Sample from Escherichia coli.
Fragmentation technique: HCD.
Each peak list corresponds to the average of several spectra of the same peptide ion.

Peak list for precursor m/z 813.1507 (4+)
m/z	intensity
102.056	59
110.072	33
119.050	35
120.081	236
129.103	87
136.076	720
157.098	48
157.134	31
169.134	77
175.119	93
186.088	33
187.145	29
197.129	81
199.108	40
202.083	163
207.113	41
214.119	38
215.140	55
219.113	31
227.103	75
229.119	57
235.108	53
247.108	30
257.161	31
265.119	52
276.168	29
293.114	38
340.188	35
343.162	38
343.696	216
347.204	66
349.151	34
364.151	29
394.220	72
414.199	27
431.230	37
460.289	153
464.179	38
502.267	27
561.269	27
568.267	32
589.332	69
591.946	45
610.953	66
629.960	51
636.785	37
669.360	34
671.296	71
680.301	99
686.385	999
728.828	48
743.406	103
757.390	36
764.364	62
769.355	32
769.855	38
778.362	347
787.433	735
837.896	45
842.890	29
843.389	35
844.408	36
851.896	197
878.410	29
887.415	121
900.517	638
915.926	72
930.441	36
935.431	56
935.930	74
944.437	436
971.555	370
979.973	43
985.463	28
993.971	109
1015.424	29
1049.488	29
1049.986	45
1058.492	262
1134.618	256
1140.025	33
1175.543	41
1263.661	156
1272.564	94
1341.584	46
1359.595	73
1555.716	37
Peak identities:
686.385  y6
787.433  y7
136.076  imm(Y)
900.517  y8
944.437  b19^2
971.555  y9
778.362  b15^2
1058.492  b21^2
1134.618  y10
120.081  imm(F)
343.696  y6^2
851.896  b16^2
202.083  b2
1263.661  y11
460.289  y4
887.415  b17^2
993.971  b20^2
680.301  b13^2
1272.564  b12
175.119  y1
129.103  internal GV-28
197.129  internal PV
169.134  internal PV-28
227.103  internal PE
935.930  b19-17^2
1359.595  b13
394.220  y7^2
915.926  b18^2
671.296  b13-18^2
589.332  y5
610.953  b18^3
347.204  y3
102.056  imm(E)
229.119  internal VE
935.431  b19-18^2
215.140  internal IT
235.108  internal YA
265.119  internal EY-28
629.960  b19^3
728.828  b14^2
157.098  internal GV
1341.584  b13-18
591.946  b17^3
1049.986  b21-17^2
207.113  internal YA-28
1175.543  b23^2
199.108  internal TP
293.114  internal EY
769.855  b15-17^2
343.162  internal GGVE
464.179  b4
214.119  internal GGV
431.230  internal SPVF
636.785  b12^2
1555.716  b15
340.188  internal PEI
843.389  b16-17^2
669.360  y6-17
349.151  b3
186.088  internal AGG
110.072  imm(H)
1140.025  b22^2
769.355  b15-18^2
568.267  b16^3
219.113  internal FA
364.151  internal EYA
276.168  y2
878.410  b17-18^2
1015.424  b9
842.890  b16-18^2
1049.488  b21-18^2
187.145  internal IT-28
985.463  b20-17^2
Candidate sequences:
1. SNFDGKNHDTGVSPVFAGGVEYAITPEIATR [confident]
Mods: none
Molecular formula: C143H217N39O48
Theoretical neutral mass: 3248.5738 Da
Share of listed intensity explained: 94%
Bonds covered: 23 of 30